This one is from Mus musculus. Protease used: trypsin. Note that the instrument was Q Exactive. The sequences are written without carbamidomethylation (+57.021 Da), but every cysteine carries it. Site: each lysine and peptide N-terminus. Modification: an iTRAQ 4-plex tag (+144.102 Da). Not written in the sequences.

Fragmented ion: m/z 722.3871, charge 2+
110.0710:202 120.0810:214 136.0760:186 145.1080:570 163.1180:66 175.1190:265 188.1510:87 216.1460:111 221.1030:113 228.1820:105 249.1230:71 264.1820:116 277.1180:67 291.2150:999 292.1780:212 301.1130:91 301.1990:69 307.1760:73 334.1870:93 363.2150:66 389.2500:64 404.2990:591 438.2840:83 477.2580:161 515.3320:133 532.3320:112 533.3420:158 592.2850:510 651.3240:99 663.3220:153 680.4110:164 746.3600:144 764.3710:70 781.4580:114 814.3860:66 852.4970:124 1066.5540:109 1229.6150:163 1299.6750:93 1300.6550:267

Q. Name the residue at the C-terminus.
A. Lysine [K].

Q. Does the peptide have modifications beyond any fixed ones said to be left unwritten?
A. Negative.

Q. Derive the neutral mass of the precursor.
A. 1442.760 Da, calculated as (m/z − 1.00728) × 2.

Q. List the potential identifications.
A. FANDATFEIK, probability 0.99

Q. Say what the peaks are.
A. 291.22 [y1], 404.30 [y2], 533.34 [y3], 680.41 [y4], 781.46 [y5], 852.50 [y6], 292.18 [b1], 363.22 [b2], 477.26 [b3], 592.29 [b4], 663.32 [b5], 764.37 [b6], 515.33 [y3-18], 746.36 [b6-18], 264.18 [a1], 249.12 [internal-TF], 277.12 [internal-FE], 301.11 [internal-AND], 120.08 [imm. F], 145.11 [tag ion]

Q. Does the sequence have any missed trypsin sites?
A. Missed sites: 0.